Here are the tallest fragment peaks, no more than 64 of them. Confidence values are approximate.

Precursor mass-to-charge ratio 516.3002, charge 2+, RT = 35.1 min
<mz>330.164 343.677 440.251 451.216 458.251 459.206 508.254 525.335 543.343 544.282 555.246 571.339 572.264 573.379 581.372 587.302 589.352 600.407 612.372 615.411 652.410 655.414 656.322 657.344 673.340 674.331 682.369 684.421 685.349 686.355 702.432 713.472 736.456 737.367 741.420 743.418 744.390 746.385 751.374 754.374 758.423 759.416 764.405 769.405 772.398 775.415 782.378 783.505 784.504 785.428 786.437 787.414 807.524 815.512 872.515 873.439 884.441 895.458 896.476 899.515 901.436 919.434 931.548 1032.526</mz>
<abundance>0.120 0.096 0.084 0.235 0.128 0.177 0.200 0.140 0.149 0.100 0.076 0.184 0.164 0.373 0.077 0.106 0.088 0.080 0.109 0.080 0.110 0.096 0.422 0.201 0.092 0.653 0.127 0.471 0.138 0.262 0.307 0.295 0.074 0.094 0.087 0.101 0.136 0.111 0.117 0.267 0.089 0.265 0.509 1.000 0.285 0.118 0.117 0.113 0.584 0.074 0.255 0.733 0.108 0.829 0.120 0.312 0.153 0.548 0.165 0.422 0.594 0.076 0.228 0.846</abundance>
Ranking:
#1 TDLEKSLLI - moderate
#2 SELEKSILL - very weak
Another sequence also explains some of the peaks.
Precursor neutral mass: 1030.586 Da
Peak labels, assuming the first: 702.432 y6+, 815.512 y7+ +L, 330.164 b3+ +TDL, 459.206 b4+ +E, 587.302 b5+ +K, 674.331 b6+ +S, 787.414 b7+ +L, 684.421 y6-H2O+, 656.322 b6-H2O+, 769.405 b7-H2O+, 759.416 a7+, 458.251 internal LEKS

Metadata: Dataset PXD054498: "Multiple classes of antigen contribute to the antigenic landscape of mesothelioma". In terms of species, the sample is from Homo sapiens. Experimental condition: material: pleural effusion cells; clinical group: epithelioid malignant pleural mesothelioma; extract: HLA class I peptides (W6/32 immunoprecipitation). Protease treatment was omitted before the peptides were measured. Instrument used: Bruker Daltonics timsTOF series.